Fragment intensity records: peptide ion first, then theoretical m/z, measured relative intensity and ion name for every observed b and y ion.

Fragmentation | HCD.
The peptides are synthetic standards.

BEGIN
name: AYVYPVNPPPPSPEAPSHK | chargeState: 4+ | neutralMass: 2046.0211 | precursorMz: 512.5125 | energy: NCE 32
picco 147.113: 234 y1
picco 234.632: 100 y4^2+
picco 235.108: 1000 b2
picco 270.150: 142 y5^2+
picco 334.176: 687 b3
picco 383.198: 179 y7^2+
picco 468.257: 582 y4
picco 497.239: 332 b4
picco 523.767: 414 y10^2+
picco 539.294: 290 y5
picco 572.293: 375 y11^2+
picco 594.292: 452 b5
picco 620.820: 423 y12^2+
picco 668.336: 164 y6
picco 693.361: 257 b6
picco 727.375: 523 y14^2+
END

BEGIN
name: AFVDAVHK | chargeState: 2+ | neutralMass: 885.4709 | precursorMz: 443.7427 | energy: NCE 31
picco 147.113: 221 y1
picco 219.113: 594 b2
picco 284.172: 478 y2
picco 334.690: 65 y6^2+
picco 383.240: 70 y3
picco 408.224: 184 y7^2+
picco 454.277: 251 y4
picco 504.245: 42 b5
picco 569.304: 709 y5
picco 668.373: 1000 y6
picco 815.441: 87 y7
END

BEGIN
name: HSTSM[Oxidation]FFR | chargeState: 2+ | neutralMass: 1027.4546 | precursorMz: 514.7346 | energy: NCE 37
picco 175.119: 459 y1
picco 225.098: 1000 b2
picco 280.610: 8 b5^2+
picco 322.187: 90 y2
picco 326.146: 22 b3
picco 352.165: 6 y5^2+
picco 413.178: 23 b4
picco 469.256: 141 y3
picco 560.213: 49 b5
picco 616.291: 25 y4
picco 703.323: 64 y5
picco 707.282: 32 b6
picco 804.371: 153 y6
picco 891.403: 257 y7
END

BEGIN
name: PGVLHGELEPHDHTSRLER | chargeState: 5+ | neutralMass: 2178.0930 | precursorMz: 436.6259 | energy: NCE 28
picco 155.081: 49 b2
picco 175.119: 46 y1
picco 252.650: 136 b5^2+
picco 254.150: 101 b3
picco 281.161: 28 b6^2+
picco 300.167: 59 y7^3+
picco 338.509: 44 y8^3+
picco 345.682: 115 b7^2+
picco 367.234: 55 b4
picco 381.217: 36 y6^2+
picco 384.195: 153 y9^3+
picco 389.537: 26 b11^3+
picco 402.224: 103 b8^2+
picco 416.546: 1000 y10^3+
picco 427.879: 79 b12^3+
picco 449.746: 364 y7^2+
picco 466.745: 205 b9^2+
picco 497.255: 43 y12^3+
picco 504.293: 25 b5
picco 507.260: 413 y8^2+
picco 515.272: 29 b10^2+
picco 559.276: 170 y14^3+
picco 575.789: 159 y9^2+
picco 604.963: 155 y15^3+
picco 624.316: 324 y10^2+
picco 641.315: 15 b12^2+
picco 642.657: 24 y16^3+
picco 688.837: 57 y11^2+
picco 690.357: 43 b7
picco 745.379: 36 y12^2+
picco 760.368: 9 b14^2+
picco 803.441: 28 b8
picco 838.411: 23 y14^2+
picco 932.484: 25 b9
END

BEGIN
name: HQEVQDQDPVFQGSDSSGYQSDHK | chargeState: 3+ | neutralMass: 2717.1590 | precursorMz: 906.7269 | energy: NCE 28
picco 147.113: 31 y1
picco 200.103: 17 y3^2+
picco 266.125: 168 b2
picco 284.172: 182 y2
picco 369.164: 25 b6^2+
picco 395.167: 77 b3
picco 399.199: 50 y3
picco 433.194: 39 b7^2+
picco 461.207: 23 y8^2+
picco 486.231: 130 y4
picco 490.707: 195 b8^2+
picco 494.236: 196 b4
picco 504.723: 57 y9^2+
picco 539.233: 594 b9^2+
picco 588.768: 82 b10^2+
picco 605.752: 36 y11^2+
picco 614.289: 77 y5
picco 622.294: 206 b5
picco 634.263: 92 y12^2+
picco 662.302: 31 b11^2+
picco 698.292: 96 y13^2+
picco 726.331: 24 b12^2+
picco 737.321: 140 b6
picco 771.826: 314 y14^2+
picco 777.353: 49 y6
picco 798.358: 24 b14^2+
picco 834.374: 121 y7
picco 865.380: 160 b7
picco 869.887: 378 y16^2+
picco 921.406: 140 y8
picco 927.400: 23 y17^2+
picco 980.407: 1000 b8
picco 1008.438: 179 y9
picco 1048.943: 38 y19^2+
picco 1077.460: 30 b9
picco 1112.973: 29 y20^2+
picco 1123.465: 130 y10
picco 1162.507: 36 y21^2+
picco 1176.528: 575 b10
picco 1210.497: 144 y11
picco 1227.028: 43 y22^2+
picco 1267.519: 587 y12
picco 1323.596: 166 b11
picco 1395.577: 129 y13
picco 1451.655: 53 b12
picco 1508.676: 29 b13
picco 1542.646: 159 y14
END